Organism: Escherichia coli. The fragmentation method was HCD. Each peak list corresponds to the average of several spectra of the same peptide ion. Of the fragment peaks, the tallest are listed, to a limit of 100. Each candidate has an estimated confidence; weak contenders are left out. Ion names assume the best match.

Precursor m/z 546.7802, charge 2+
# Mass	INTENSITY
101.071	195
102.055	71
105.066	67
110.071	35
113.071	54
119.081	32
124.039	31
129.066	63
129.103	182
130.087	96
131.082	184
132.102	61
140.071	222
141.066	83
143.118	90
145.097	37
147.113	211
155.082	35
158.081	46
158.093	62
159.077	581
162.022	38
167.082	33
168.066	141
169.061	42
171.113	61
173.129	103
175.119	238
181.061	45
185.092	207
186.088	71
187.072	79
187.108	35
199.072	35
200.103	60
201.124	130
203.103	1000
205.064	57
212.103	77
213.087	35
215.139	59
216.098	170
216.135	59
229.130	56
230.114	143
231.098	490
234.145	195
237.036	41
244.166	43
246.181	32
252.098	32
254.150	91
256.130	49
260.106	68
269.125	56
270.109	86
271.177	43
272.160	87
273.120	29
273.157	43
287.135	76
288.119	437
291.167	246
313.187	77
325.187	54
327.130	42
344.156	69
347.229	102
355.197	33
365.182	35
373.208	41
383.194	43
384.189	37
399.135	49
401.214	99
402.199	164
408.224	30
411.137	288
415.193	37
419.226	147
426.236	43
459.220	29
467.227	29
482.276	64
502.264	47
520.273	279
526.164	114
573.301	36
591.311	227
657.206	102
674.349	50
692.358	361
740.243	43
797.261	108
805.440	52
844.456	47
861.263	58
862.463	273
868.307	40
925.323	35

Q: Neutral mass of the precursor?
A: 1091.546 Da, from (m/z − 1.00728) × 2.

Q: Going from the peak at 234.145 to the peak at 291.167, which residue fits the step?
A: The gap equals 57.022 and corresponds to glycine (G), which has a residue mass of 57.021.

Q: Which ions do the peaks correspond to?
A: 101.071 [immonium Q], 102.055 [immonium E], 129.103 [y1-H2O], 130.087 [y1-NH3], 143.118 [int GL-CO], 147.113 [y1], 158.093 [int QG-CO], 159.077 [int EG-CO], 169.061 [int EG-H2O], 171.113 [int GL], 186.088 [int QG], 187.072 [int EG], 203.103 [a2], 212.103 [int TQ-H2O], 213.087 [b2-H2O], 215.139 [int LT], 216.135 [y2-H2O], 230.114 [int TQ], 231.098 [b2], 234.145 [y2], 254.150 [int GLT-H2O], 269.125 [int TQG-H2O], 270.109 [b3-H2O], 272.160 [int GLT], 273.120 [int QGS], 273.157 [y3-H2O], 287.135 [int TQG], 288.119 [b3], 291.167 [y3], 383.194 [b4-H2O], 401.214 [y4-H2O], 402.199 [y4-NH3], 419.226 [y4], 520.273 [y5], 591.311 [y6], 692.358 [y7], 805.440 [y8], 844.456 [y9-H2O], 862.463 [y9]

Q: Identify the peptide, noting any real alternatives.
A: TEGLTATQGSK, probability 99%

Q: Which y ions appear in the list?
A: y1, y2, y3, y4, y5, y6, y7, y8 and y9.

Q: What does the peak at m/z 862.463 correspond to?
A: Peak m/z 862.463 -> y9: the last 9 residues (GLTATQGSK), charge 1+.